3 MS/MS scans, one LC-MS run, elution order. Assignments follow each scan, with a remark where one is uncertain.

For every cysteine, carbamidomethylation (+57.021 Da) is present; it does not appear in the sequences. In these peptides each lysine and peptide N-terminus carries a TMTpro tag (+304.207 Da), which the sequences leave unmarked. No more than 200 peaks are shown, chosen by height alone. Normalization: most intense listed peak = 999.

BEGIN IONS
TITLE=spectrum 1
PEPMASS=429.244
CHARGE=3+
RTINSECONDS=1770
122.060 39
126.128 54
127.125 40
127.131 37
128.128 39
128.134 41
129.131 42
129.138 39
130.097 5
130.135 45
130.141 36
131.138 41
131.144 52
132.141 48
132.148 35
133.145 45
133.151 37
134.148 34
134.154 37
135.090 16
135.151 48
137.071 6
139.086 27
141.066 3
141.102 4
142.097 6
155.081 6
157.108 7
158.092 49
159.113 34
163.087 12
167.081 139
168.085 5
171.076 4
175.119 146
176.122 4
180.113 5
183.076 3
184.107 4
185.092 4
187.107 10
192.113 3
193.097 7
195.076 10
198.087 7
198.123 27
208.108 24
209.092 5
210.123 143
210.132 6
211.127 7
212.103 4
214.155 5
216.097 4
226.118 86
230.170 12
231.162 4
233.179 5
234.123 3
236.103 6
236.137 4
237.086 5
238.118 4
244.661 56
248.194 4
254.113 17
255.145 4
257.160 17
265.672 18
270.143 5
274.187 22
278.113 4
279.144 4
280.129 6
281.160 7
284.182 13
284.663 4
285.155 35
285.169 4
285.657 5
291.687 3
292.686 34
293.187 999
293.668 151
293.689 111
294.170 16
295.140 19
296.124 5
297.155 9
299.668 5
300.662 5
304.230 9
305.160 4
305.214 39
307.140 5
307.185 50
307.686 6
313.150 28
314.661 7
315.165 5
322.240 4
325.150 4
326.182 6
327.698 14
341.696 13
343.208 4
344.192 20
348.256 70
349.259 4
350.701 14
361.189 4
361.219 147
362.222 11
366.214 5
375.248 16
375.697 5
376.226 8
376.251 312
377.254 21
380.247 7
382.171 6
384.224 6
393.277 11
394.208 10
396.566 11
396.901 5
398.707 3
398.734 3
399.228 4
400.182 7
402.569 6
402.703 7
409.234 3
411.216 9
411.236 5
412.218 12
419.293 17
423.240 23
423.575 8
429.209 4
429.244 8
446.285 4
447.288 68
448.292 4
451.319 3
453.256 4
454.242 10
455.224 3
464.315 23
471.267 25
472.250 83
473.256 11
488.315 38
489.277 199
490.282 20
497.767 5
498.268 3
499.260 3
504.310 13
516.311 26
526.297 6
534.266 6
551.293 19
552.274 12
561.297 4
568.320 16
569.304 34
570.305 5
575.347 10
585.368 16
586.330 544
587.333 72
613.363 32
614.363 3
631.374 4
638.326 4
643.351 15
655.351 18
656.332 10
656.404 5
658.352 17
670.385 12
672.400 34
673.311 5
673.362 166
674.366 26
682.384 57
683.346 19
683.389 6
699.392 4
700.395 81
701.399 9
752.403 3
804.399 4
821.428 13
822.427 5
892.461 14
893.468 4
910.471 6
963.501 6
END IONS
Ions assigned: none
Top candidate: not identified
Precursor neutral mass: 1284.710 Da

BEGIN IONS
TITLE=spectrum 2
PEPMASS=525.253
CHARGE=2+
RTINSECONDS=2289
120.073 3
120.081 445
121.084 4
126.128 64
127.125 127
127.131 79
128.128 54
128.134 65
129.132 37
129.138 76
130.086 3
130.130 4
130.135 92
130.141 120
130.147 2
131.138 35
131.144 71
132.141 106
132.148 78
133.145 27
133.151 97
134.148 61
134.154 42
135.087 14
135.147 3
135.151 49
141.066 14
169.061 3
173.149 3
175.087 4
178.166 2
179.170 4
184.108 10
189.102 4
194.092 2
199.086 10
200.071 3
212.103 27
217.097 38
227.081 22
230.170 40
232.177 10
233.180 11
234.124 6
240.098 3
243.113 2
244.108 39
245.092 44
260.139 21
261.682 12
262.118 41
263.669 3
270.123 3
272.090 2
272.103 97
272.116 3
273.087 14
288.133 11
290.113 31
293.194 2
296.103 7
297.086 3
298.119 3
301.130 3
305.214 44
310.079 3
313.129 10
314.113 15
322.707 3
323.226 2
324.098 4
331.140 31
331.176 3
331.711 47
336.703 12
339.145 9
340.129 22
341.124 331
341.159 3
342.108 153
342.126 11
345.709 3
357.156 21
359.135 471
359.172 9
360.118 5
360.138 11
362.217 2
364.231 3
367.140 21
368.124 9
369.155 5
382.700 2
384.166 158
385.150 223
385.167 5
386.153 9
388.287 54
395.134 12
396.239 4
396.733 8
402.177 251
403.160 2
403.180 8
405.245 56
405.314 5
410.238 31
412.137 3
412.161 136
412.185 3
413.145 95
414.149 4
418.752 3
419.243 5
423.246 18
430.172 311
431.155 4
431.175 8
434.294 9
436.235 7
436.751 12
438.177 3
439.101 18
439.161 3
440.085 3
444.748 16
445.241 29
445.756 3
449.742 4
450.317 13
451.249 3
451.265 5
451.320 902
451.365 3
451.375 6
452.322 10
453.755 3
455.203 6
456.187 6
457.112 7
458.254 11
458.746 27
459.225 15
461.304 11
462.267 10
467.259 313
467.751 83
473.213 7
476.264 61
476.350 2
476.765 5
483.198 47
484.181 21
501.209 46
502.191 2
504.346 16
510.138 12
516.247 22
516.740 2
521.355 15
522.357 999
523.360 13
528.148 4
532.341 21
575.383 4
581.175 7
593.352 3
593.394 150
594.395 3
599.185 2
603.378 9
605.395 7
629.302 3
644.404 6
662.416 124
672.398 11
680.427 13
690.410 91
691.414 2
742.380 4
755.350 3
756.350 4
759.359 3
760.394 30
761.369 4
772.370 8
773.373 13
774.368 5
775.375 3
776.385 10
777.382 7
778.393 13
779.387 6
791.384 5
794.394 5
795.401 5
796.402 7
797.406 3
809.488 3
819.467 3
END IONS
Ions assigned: none
Top candidate: no reliable match
Precursor neutral mass: 1048.491 Da

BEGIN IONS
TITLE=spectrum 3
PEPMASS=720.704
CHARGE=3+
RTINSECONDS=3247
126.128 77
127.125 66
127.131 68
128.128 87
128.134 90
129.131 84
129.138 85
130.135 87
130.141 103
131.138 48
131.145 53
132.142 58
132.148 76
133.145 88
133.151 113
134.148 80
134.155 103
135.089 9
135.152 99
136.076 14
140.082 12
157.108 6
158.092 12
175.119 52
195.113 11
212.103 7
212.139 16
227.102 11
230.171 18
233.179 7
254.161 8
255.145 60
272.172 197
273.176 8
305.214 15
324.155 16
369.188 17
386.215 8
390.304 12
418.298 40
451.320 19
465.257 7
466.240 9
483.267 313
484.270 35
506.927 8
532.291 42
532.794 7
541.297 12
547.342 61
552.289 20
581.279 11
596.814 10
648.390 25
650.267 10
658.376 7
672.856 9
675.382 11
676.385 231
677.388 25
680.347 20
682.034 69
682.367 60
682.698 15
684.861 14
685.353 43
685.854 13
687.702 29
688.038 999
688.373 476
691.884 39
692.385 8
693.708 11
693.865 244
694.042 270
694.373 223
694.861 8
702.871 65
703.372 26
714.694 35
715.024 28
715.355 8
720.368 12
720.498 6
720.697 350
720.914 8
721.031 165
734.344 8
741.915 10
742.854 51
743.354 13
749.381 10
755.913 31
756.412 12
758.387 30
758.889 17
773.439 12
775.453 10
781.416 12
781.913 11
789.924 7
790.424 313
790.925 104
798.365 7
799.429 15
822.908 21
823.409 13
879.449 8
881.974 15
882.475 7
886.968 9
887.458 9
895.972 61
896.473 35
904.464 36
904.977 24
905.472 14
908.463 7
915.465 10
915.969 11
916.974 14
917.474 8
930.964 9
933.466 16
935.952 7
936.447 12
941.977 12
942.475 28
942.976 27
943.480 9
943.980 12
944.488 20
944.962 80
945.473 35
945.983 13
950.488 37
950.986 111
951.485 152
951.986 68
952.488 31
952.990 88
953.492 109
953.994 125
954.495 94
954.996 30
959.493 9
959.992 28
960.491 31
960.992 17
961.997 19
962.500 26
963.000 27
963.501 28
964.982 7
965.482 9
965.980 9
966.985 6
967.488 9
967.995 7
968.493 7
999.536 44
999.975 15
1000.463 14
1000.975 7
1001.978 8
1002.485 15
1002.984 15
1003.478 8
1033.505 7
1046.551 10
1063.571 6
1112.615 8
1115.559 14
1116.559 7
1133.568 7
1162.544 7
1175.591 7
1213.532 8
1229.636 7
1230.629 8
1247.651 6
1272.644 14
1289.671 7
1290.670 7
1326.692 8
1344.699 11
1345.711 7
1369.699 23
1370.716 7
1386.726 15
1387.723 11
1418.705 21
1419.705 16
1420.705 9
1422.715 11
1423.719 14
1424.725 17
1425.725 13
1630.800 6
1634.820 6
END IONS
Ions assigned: none
Top candidate: not identified
Precursor neutral mass: 2159.090 Da

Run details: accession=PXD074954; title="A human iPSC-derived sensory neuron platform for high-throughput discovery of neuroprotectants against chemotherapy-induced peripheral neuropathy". The biological source of the sample is Homo sapiens. The study builds a human iPSC-derived sensory neuron model of paclitaxel-induced axon degeneration and screens kinase inhibitors for neuroprotection, identifying STE20 kinases (MAP4K4, MINK1, TNIK) as targets. This dataset holds the 24 high-pH reversed-phase fractions of one TMTpro 18plex phosphoproteome multiplex, in which the compared conditions are mixed within each run. Sample details: run type: fraction series; extract: Fe-NTA phosphopeptide enrichment; fraction: 9. Enzyme used for proteolysis: trypsin. Instrument used: Orbitrap Ascend. Fragmentation used: HCD.